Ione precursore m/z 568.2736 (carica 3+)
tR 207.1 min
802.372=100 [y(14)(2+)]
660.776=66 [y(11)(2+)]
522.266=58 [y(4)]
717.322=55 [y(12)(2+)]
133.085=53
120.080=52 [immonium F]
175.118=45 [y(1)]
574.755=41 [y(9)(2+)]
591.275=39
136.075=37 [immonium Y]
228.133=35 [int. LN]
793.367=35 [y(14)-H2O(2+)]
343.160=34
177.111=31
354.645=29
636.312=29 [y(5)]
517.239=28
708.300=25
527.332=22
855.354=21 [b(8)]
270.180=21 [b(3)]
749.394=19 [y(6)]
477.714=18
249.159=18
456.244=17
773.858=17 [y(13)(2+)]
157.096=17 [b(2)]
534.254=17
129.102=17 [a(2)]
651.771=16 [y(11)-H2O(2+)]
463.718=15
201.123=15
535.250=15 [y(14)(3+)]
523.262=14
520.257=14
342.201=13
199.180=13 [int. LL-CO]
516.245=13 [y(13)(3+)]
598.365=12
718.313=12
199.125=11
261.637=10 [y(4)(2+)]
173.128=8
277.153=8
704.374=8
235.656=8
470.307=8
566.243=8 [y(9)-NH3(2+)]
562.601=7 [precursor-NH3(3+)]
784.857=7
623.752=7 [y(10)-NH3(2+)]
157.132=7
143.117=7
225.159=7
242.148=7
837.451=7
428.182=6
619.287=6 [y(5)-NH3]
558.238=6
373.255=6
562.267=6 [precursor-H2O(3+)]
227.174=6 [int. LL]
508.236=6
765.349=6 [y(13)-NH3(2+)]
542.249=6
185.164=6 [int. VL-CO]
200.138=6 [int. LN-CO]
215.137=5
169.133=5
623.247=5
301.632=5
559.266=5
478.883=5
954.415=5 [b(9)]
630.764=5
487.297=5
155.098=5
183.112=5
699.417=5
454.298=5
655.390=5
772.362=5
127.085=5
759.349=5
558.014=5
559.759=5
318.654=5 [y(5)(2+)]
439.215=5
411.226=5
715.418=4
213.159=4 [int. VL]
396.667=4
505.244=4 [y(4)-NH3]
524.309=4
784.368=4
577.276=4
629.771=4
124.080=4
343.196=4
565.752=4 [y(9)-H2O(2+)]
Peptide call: VGLLGDDFVLNPSYR with a calcium ion in place of two protons (+37.947 Da) (unlocalised) (prob. 0.90)

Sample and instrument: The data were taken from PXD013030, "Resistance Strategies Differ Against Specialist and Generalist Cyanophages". Sample conditions: organism: Synechococcus; treatment: cyanophage infection. Digestion protease: trypsin. The fragmentation method was HCD, and the measurements were made on Q Exactive.